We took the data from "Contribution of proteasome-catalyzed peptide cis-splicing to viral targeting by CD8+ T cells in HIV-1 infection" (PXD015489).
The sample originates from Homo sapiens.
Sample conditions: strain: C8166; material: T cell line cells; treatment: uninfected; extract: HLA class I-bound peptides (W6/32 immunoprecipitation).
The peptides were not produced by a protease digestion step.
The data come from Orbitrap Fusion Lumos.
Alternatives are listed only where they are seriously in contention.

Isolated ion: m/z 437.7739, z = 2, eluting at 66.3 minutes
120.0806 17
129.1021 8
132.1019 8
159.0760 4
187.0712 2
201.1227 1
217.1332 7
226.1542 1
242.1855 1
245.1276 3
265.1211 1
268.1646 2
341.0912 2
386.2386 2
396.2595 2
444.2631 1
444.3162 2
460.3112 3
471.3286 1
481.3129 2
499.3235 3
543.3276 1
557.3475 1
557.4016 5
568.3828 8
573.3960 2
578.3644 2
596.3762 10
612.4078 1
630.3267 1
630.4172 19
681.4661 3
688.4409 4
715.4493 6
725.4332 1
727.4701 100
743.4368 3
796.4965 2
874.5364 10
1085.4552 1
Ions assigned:
ion	m/z
y1 +L	132.10
y4 +KSL	460.31
y5 +L	573.40
y6 +G	630.42
y7 +P	727.47
b2 +FP	245.13
b5 +GLK	543.33
b7 +SL	743.44
y6-H2O	612.41
b7-H2O	725.43
a2	217.13
a7	715.45
parent	874.54
SL internal	201.12
LK internal	242.19
PGL internal	268.16
GLKS internal	386.24
PGLK internal	396.26
PGLKSL internal	596.38
immonium F	120.08
ID: FPGLKSLL
Match probability: 99%
Close rivals: none found
Formula: C43H71N9O10 | Calculated mass: 873.5324 Da | Share of listed intensity explained: 78% | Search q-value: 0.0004 | Protein match: Integrin alpha-X (ITGAX, P20702) | Position in protein: 787-794 | Measured neutral mass: 873.533 Da